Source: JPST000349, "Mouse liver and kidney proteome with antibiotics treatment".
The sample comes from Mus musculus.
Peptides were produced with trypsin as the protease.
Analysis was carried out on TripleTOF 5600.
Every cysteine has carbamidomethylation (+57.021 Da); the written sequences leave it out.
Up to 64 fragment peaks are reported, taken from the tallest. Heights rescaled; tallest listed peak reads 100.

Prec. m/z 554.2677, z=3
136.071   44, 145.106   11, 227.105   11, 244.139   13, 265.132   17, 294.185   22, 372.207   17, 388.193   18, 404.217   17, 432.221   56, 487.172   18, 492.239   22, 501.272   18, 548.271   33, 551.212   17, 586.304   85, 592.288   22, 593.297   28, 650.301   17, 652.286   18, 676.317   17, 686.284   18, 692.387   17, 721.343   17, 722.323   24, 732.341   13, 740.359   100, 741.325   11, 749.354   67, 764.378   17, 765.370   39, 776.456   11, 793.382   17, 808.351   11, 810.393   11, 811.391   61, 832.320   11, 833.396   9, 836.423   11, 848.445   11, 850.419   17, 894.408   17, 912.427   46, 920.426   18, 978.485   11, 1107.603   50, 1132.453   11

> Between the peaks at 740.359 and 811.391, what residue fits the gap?
That is a gap of 71.032, so it matches alanine (A) (residue mass 71.037).

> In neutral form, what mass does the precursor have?
1659.781 Da, where the mass equals 3 times (m/z − 1.00728).

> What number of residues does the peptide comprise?
15 residues long.

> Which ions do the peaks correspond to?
[(294.19, "y2"), (740.36, "y6"), (811.39, "y7"), (912.43, "y8"), (244.14, "b2"), (432.22, "b4"), (586.30, "b6"), (749.35, "b7"), (850.42, "b8"), (492.24, "y4-H2O"), (722.32, "y6-H2O"), (793.38, "y7-H2O"), (894.41, "y8-H2O"), (732.34, "b7-NH3"), (833.40, "b8-NH3"), (548.27, "p-H2O^3+")]

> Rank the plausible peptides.
RSSTPGYTATEDTFK - 0.99

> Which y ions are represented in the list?
y2, y6, y7 and y8.

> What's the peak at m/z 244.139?
m/z 244.139, ion b2, the first 2 residues (RS), charge 1+.

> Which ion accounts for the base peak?
The ion observed at m/z 740.359 is y6. It represents the last 6 residues (TEDTFK), charge 1+.

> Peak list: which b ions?
b2, b4, b6, b7 and b8.